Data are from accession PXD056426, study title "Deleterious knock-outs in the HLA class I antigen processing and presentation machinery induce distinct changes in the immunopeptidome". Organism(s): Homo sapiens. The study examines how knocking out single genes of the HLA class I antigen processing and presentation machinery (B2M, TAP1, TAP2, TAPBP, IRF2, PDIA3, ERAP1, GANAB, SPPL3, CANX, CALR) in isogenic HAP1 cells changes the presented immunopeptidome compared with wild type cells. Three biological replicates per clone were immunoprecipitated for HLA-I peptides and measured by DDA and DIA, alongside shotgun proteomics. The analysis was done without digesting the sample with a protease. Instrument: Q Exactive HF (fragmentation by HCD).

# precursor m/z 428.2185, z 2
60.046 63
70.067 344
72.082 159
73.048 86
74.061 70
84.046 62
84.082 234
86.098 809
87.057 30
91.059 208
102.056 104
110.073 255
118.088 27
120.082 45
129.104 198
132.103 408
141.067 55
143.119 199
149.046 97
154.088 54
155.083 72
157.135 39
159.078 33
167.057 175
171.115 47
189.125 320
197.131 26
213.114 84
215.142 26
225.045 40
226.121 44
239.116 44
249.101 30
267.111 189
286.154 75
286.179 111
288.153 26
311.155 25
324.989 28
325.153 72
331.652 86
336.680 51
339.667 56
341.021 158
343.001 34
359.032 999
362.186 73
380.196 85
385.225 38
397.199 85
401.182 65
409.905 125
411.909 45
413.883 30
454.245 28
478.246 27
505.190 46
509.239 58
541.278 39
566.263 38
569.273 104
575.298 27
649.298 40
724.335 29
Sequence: HEIEGTGL
Assignment confidence: 0.99
Other candidates: none
Chemical formula: C36H58N10O14; Intensity explained: 37%; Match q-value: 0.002; Protein match: Protein Niban 2 (NIBAN2, Q96TA1); Neutral mass: 854.422 Da; Residues whose order the peaks leave open: H1-E2
What each peak is: 74.061 -> immonium T, 84.046 -> immonium E-H2O, 86.098 -> immonium L/I, 102.056 -> immonium E, 110.073 -> immonium H, 132.103 -> y1, 171.115 -> y2-H2O, 189.125 -> y2, 239.116 -> a2, 249.101 -> b2-H2O, 267.111 -> b2, 325.153 -> b6-H2O++, 362.186 -> b3-H2O, 380.196 -> b3, 509.239 -> b4, 566.263 -> b5, 649.298 -> b6-H2O, 724.335 -> b7